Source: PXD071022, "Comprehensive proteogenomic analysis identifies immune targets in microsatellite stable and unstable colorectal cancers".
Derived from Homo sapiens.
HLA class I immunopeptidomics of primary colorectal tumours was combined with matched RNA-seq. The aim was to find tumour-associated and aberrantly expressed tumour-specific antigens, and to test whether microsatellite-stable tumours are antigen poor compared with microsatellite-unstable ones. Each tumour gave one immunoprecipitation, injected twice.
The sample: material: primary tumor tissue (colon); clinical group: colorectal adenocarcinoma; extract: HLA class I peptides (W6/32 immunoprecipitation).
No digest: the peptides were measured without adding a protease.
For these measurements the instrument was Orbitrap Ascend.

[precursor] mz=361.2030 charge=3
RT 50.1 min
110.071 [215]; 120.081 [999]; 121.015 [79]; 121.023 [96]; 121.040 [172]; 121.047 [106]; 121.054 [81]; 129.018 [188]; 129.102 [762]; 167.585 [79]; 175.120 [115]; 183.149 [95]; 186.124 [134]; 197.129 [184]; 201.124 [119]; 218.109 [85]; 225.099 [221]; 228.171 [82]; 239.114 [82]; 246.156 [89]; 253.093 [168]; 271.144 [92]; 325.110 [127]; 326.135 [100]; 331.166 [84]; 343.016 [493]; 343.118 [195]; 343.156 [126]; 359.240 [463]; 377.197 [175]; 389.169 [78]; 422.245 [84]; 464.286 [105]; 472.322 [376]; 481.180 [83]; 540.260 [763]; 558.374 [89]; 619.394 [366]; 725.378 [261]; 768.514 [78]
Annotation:
| m/z | ion |
|---|---|
| 359.240 | y3 +ARL |
| 472.322 | y4 +L |
| 619.394 | y5 +F |
| 422.245 | y7(2+) +SH |
| 239.114 | b2 +TH |
| 110.071 | H immonium |
| 120.081 | F immonium |
Proposed sequence: THSHFLARL (very high)
Formula: C49H76N16O12
Calculated mass: 1080.5829 Da
Explained intensity: 31%
Backbone bonds with an ion: 4 of 8
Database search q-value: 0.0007
Order not fixed by the main ion series: T1-H2, S3-H4, A7-L9